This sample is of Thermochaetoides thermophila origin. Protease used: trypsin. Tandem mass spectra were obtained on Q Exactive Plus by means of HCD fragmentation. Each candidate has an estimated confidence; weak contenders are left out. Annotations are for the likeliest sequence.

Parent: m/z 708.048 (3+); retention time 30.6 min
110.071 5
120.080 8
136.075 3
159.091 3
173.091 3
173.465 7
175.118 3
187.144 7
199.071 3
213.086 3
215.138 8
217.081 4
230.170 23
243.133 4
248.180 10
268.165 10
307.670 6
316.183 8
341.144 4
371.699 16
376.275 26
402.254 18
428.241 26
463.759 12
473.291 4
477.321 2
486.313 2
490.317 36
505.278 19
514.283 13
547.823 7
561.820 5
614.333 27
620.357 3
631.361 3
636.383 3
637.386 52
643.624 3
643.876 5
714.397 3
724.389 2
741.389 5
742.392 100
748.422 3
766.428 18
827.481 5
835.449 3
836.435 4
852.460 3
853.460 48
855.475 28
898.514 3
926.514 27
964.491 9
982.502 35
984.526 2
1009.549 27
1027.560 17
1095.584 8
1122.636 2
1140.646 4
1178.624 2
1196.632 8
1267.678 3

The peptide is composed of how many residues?
15 residues.

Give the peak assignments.
376.28 y1
490.32 y2
637.39 y3
766.43 y4
853.46 y5
982.50 y6
1095.58 y7
1196.63 y8
1267.68 y9
402.25 b2
614.33 b4
742.39 b5
855.48 b6
926.51 b7
1027.56 b8
1140.65 b9
473.29 y2-NH3
620.36 y3-NH3
748.42 y4-H2O
835.45 y5-H2O
836.44 y5-NH3
964.49 y6-H2O
1178.62 y8-H2O
724.39 b5-H2O
1009.55 b8-H2O
1122.64 b9-H2O
714.40 a5
827.48 a6
898.51 a7
173.09 AT internal
187.14 TL-CO internal
199.07 ES-H2O internal
213.09 PD internal
215.14 TL internal
217.08 ES internal
243.13 LE internal
341.14 PDQ internal
120.08 immonium F
230.17 tag ion

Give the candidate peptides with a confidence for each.
[TMT6plex]-ATPDQLATLESEFNK[TMT6plex]
Estimated probability: 0.99